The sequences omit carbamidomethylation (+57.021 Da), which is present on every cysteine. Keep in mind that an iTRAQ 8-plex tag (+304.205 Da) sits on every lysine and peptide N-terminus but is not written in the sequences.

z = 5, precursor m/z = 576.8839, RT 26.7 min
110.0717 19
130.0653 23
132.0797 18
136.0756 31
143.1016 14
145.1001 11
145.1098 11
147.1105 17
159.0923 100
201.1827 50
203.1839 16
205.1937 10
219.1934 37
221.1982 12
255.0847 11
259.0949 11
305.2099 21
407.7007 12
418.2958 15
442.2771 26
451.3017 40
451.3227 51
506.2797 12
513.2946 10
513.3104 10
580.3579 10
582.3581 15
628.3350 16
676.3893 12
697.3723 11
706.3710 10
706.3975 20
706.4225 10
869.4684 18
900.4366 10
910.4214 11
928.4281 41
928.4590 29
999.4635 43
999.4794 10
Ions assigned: y1 +K = 451.3227 | y2 +M = 582.3581 | y3 +D = 697.3723 | b1 +H = 442.2771 | b2 +A = 513.3104 | b3 +N[Deamidated] = 628.3350 | b5 2+ +GE = 407.7007 | b6 +N = 928.4281 | b7 +A = 999.4794 | b6-H2O = 910.4214 | a6 = 900.4366 | immonium H = 110.0717 | immonium W = 159.0923 | tag ion = 305.2099
Suggested sequence: HAN[Deamidated]GENAWVGIDGNTGAITDMK
Chance of being right: 85%
Close rivals: another sequence or form [15%]
Monoisotopic mass: 2879.4333 Da; Explained intensity: 41%; Bonds covered: 9 of 21; Observed mass: 2879.383 Da; Stretches of unproven order: G4-E5, W8-T19

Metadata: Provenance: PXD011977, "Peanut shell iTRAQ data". Source organism: Arachis hypogaea. Sample conditions: run type: fraction series; material: shell; extract: high-pH reversed-phase peptide fraction; itraq channels: mixed treatment conditions. Proteolysis was carried out with trypsin. Spectra from TripleTOF 5600.